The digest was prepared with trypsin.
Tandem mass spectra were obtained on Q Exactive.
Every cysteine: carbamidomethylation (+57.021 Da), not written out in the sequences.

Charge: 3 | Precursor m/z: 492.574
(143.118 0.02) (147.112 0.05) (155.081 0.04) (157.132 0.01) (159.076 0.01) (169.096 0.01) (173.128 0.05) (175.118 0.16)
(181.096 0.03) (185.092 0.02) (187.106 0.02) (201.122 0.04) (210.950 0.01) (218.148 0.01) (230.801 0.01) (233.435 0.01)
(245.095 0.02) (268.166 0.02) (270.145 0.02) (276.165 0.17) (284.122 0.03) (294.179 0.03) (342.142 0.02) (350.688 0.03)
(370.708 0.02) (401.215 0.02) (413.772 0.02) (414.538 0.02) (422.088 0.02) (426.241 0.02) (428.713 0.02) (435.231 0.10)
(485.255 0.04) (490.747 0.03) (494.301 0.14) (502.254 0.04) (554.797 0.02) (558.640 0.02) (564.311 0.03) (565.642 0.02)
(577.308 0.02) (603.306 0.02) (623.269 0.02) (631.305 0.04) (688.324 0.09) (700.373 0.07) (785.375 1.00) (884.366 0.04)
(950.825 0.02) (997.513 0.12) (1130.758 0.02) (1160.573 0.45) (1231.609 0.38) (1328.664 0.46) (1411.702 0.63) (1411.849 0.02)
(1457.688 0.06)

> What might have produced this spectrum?
M[+15.9949]PAYQETGRPGPR [secure]

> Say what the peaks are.
y1 = 175.118; y4 = 426.241; y7(2+) = 370.708; y8(2+) = 435.231; y9 = 997.513; y10 = 1160.573; y11 = 1231.609; y12 = 1328.664; b2 = 245.095; y9-NH3(2+) = 490.747; b2-CH4SO = 181.096